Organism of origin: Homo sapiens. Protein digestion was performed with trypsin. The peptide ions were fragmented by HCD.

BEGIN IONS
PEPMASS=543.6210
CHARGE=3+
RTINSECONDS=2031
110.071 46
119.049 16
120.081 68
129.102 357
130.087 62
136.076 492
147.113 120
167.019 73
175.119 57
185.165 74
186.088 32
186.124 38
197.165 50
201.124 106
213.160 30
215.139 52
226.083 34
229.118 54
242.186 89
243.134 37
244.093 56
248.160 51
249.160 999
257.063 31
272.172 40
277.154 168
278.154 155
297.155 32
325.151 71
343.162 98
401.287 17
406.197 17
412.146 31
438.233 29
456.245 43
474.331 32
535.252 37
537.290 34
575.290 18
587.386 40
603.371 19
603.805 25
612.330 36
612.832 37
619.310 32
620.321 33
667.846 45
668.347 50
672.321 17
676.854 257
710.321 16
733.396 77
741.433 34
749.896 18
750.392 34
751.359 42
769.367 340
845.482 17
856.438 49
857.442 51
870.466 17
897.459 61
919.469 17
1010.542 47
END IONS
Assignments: 147.113: y1 +K | 278.154: y2 +M | 535.252: y4 +QE | 672.321: y5 +H | 769.367: y6 +P | 897.459: y7 +K | 1010.542: y8 +L | 612.330: y10^2 +NV | 676.854: y11^2 +E | 733.396: y12^2 +I | 277.154: b2 +YI | 406.197: b3 +E | 619.310: b5 +NV | 129.102: y1-H2O | 130.087: y1-NH3 | 751.359: y6-H2O | 668.347: y11-NH3^2 | 667.846: b11-NH3^2 | 249.160: a2 | 185.165: int VL-CO | 213.160: int VL | 215.139: int IE-CO | 226.083: int EN-H2O | 242.186: int LK | 243.134: int IE | 244.093: int EN | 325.151: int ENV-H2O | 343.162: int ENV | 456.245: int IENV | 110.071: immonium H | 136.076: immonium Y | 612.832: y10^2 iso1
Suggested sequence: YIENVLKPHQEMK
Match confidence: almost certain, 99%
Formula: C73H117N19O21S | Mass error: +1.2 ppm | Cleavages seen: 10 of 12 | Protein match: UBX domain-containing protein 8 (UBXN8, O00124) | Position in protein: 98-110 | Taxon: Homo sapiens